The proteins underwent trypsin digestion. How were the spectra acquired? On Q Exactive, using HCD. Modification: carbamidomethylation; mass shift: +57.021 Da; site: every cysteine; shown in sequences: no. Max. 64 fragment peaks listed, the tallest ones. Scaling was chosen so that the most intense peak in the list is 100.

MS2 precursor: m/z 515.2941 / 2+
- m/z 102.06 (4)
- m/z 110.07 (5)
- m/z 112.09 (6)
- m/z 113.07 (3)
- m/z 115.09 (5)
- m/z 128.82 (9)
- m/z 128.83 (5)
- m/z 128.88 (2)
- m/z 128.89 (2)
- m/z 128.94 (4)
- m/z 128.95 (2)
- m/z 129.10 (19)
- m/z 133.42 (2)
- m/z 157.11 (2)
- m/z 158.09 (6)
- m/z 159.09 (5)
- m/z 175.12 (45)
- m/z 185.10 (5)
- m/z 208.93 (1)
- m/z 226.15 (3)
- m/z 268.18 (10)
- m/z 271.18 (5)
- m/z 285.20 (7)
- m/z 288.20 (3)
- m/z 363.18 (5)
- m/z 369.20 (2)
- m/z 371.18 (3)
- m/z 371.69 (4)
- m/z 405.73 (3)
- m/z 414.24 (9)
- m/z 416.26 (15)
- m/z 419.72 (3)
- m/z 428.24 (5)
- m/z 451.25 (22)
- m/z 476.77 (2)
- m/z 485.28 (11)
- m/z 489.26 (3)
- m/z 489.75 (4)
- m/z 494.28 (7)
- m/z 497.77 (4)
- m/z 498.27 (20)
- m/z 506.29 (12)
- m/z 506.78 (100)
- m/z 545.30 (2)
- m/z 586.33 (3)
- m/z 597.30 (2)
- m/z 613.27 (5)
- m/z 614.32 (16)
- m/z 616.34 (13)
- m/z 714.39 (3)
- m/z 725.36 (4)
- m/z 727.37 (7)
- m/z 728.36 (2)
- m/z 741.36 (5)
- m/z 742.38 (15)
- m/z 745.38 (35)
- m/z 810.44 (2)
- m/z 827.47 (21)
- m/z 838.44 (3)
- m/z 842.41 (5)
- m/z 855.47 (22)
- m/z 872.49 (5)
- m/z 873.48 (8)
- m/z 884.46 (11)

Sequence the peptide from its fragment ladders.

The neutral mass is 1028.574 Da for the 2+ precursor at m/z 515.2941.

The y-ion series, read from the C-terminus, with a start of 19.018 (water plus a proton):
y1 175.12: +156.10 = R
y2 288.20: +113.08 = L/I
y3 416.26: +128.06 = Q
y4 545.30: +129.04 = E
y5 616.34: +71.04 = A
y6 745.38: +129.04 = E
Last y ion to whole peptide (MH+): 284.20 = perhaps K + R (order unknown)

Take a proton (1.007) as the start and read the b series from the N-terminus:
b2 285.20: +284.19 = perhaps K + R (order unknown)
b3 414.24: +129.04 = E
b4 485.28: +71.04 = A
b5 614.32: +129.04 = E
b6 742.38: +128.06 = Q
b7 855.47: +113.09 = L/I
End of the b ladder to MH+ - H2O: 156.10 = R

So far the sequence reads [284.19]EAEQLR, with masses in place of the unread parts. Mass does not tell L from I, so L stands for either.

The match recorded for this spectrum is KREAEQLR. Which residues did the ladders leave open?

284.19 Da is KR, whose residues add up to 284.196.
Total: 1028.573 Da calculated, 1028.574 Da from the precursor.

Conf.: almost certain
Annotated peaks: 175.12: y1, 288.20: y2, 416.26: y3, 545.30: y4, 616.34: y5, 745.38: y6, 451.25: y7²⁺, 285.20: b2, 414.24: b3, 485.28: b4, 614.32: b5, 742.38: b6, 371.69: b6²⁺, 855.47: b7, 428.24: b7²⁺, 157.11: y1-H2O, 158.09: y1-NH3, 271.18: y2-NH3, 727.37: y6-H2O, 884.46: y7-NH3, 268.18: b2-NH3, 597.30: b5-NH3, 725.36: b6-NH3, 363.18: b6-NH3²⁺, 838.44: b7-NH3, 419.72: b7-NH3²⁺, 586.33: a5, 714.39: a6, 827.47: a7, 506.29: precursor-H2O²⁺, 506.78: precursor-NH3²⁺, 102.06: immonium E, 112.09: immonium R-NH3